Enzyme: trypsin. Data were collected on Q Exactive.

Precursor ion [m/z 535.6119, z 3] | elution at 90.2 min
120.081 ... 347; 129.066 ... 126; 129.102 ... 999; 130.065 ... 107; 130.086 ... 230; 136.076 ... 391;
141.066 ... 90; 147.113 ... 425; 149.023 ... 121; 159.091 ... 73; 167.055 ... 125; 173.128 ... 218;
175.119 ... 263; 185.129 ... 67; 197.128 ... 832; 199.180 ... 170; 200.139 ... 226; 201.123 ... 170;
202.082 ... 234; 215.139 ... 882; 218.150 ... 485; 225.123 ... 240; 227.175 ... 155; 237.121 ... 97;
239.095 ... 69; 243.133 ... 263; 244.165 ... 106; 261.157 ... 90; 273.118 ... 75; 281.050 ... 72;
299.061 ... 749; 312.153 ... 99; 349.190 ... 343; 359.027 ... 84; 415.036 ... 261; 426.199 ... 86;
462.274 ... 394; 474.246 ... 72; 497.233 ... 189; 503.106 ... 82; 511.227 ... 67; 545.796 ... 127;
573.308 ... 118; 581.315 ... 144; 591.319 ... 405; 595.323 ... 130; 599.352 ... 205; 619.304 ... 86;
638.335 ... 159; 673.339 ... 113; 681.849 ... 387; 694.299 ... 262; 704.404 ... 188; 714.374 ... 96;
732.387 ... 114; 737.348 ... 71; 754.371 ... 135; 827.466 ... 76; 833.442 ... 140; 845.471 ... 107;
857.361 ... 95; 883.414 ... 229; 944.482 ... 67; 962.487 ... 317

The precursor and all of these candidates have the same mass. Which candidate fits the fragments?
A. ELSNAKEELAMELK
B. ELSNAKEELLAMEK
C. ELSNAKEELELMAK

ELSNAKEELELMAK, choice C. For the b and y ions, the match counts are 10 for A, 10 for B and 13 for C.

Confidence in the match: secure, 99%
Matched peaks: y1 147.113, y2 218.150, y3 349.190, y4 462.274, y5 591.319, y6 704.404, y7 833.442, y8 962.487, y9++ 545.796, y10++ 581.315, y11++ 638.335, y12++ 681.849, b2 243.133, y1-H2O 129.102, y1-NH3 130.086, y2-H2O 200.139, y2-NH3 201.123, y5-H2O 573.308, y8-H2O 944.482, y12-NH3++ 673.339, b2-H2O 225.123, b3-H2O 312.153, b4-H2O 426.199, b5-H2O 497.233, b7-H2O 754.371, b8-H2O 883.414, a2 215.139, SN internal 202.082, SNA internal 273.118